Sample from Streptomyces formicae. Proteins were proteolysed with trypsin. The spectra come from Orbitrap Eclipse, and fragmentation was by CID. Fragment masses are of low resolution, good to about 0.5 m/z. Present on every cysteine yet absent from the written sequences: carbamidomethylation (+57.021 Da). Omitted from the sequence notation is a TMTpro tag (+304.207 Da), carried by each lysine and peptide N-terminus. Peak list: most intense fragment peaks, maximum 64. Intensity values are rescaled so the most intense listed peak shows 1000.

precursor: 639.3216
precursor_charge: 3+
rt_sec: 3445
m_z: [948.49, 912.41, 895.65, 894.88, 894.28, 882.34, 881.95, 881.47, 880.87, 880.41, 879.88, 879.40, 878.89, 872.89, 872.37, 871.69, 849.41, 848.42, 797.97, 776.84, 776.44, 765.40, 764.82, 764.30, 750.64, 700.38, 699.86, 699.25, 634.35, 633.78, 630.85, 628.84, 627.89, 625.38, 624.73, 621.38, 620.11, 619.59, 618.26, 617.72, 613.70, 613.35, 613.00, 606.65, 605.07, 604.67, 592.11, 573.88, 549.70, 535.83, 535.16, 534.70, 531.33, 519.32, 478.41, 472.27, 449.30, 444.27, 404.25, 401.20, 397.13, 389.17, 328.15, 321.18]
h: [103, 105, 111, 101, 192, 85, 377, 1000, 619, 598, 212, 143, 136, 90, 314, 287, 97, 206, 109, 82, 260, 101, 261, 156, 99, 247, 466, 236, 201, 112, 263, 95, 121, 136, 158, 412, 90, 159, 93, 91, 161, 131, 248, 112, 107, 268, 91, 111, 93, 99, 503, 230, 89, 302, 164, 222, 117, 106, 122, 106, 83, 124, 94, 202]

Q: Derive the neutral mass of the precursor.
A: 1914.943 Da = 3 × (m/z − 1.00728).

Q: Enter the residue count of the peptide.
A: A total of 13 residues.

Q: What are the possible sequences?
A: {"VDDVDRYCAEITR": "99%"}

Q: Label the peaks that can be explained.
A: 535.16 y8^2, 519.32 b2, 871.69 b12^2, 848.42 b5, 634.35 b3, 764.30 b10^2, 389.17 y3, 404.25 b1, 912.41 y7, 849.41 b5 M+1

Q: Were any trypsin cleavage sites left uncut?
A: missed=1; after R6.

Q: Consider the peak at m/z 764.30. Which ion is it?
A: That's b10^2 at m/z 764.30, in other words the first 10 residues (VDDVDRYCAE), charge 2+.